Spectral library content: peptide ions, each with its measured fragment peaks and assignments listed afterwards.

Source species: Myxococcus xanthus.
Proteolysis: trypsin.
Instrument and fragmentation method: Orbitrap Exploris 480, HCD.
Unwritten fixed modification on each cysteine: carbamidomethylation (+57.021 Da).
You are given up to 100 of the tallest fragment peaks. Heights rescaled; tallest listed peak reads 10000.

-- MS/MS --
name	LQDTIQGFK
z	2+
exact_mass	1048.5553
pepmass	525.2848
| n | ProductMz | Height | Ion |
| :-: | :-: | :-: | :-: |
| 1 | 262.151 | 393 |  |
| 2 | 272.171 | 576 |  |
| 3 | 283.140 | 186 |  |
| 4 | 294.182 | 445 | y2 |
| 5 | 310.159 | 469 |  |
| 6 | 312.156 | 317 |  |
| 7 | 314.154 | 219 |  |
| 8 | 351.203 | 2106 | y3 |
| 9 | 357.176 | 448 | b3 |
| 10 | 361.216 | 321 |  |
| 11 | 365.184 | 216 |  |
| 12 | 367.188 | 203 |  |
| 13 | 388.229 | 253 |  |
| 14 | 395.195 | 295 |  |
| 15 | 400.217 | 261 | int(TIQG) |
| 16 | 404.232 | 249 |  |
| 17 | 405.225 | 186 |  |
| 18 | 413.207 | 339 |  |
| 19 | 440.213 | 252 | b4-H2O |
| 20 | 441.201 | 349 | b4-NH3 |
| 21 | 450.240 | 184 |  |
| 22 | 451.234 | 332 |  |
| 23 | 458.220 | 239 | b4 |
| 24 | 459.737 | 1896 | y8-H2O++ |
| 25 | 461.256 | 373 |  |
| 26 | 462.237 | 897 | y4-NH3 |
| 27 | 468.741 | 376 | y8++ |
| 28 | 476.266 | 696 |  |
| 29 | 479.262 | 1598 | y4 |
| 30 | 490.271 | 228 |  |
| 31 | 506.281 | 257 |  |
| 32 | 507.768 | 328 |  |
| 33 | 508.261 | 611 |  |
| 34 | 515.247 | 367 |  |
| 35 | 516.768 | 336 | precursor-NH3++ |
| 36 | 517.273 | 656 |  |
| 37 | 547.297 | 394 |  |
| 38 | 551.249 | 338 |  |
| 39 | 556.924 | 393 |  |
| 40 | 557.254 | 696 |  |
| 41 | 557.588 | 241 |  |
| 42 | 589.347 | 334 |  |
| 43 | 592.348 | 837 | y5 |
| 44 | 593.340 | 189 |  |
| 45 | 595.266 | 254 |  |
| 46 | 595.601 | 256 |  |
| 47 | 595.934 | 197 |  |
| 48 | 619.308 | 225 |  |
| 49 | 623.280 | 472 |  |
| 50 | 626.277 | 268 |  |
| 51 | 630.356 | 281 |  |
| 52 | 632.960 | 933 |  |
| 53 | 633.295 | 1774 |  |
| 54 | 633.627 | 1193 |  |
| 55 | 634.315 | 413 |  |
| 56 | 651.344 | 606 |  |
| 57 | 654.311 | 404 |  |
| 58 | 665.985 | 373 |  |
| 59 | 666.314 | 638 |  |
| 60 | 666.650 | 411 |  |
| 61 | 676.382 | 779 |  |
| 62 | 691.353 | 335 |  |
| 63 | 693.392 | 1729 | y6 |
| 64 | 702.403 | 226 |  |
| 65 | 706.352 | 802 |  |
| 66 | 714.311 | 239 |  |
| 67 | 715.316 | 873 |  |
| 68 | 724.329 | 1278 |  |
| 69 | 739.263 | 307 |  |
| 70 | 750.419 | 455 |  |
| 71 | 767.393 | 223 |  |
| 72 | 772.369 | 277 |  |
| 73 | 774.413 | 379 |  |
| 74 | 790.411 | 443 | y7-H2O |
| 75 | 791.400 | 343 | y7-NH3 |
| 76 | 793.411 | 190 |  |
| 77 | 804.421 | 2595 |  |
| 78 | 807.462 | 414 |  |
| 79 | 808.419 | 10000 | y7 |
| 80 | 819.431 | 331 |  |
| 81 | 820.421 | 202 |  |
| 82 | 821.396 | 223 |  |
| 83 | 828.405 | 467 |  |
| 84 | 830.398 | 707 |  |
| 85 | 837.412 | 1770 |  |
| 86 | 838.353 | 858 |  |
| 87 | 880.475 | 525 |  |
| 88 | 883.884 | 196 |  |
| 89 | 884.394 | 269 |  |
| 90 | 901.445 | 261 |  |
| 91 | 902.445 | 262 |  |
| 92 | 915.433 | 576 |  |
| 93 | 916.423 | 577 |  |
| 94 | 917.435 | 1339 |  |
| 95 | 918.457 | 659 | y8-H2O |
| 96 | 919.453 | 3462 | y8-NH3 |
| 97 | 935.433 | 200 |  |
| 98 | 936.478 | 1904 | y8 |
| 99 | 950.493 | 272 |  |
| 100 | 951.444 | 206 |  |
Posterior probability: 99%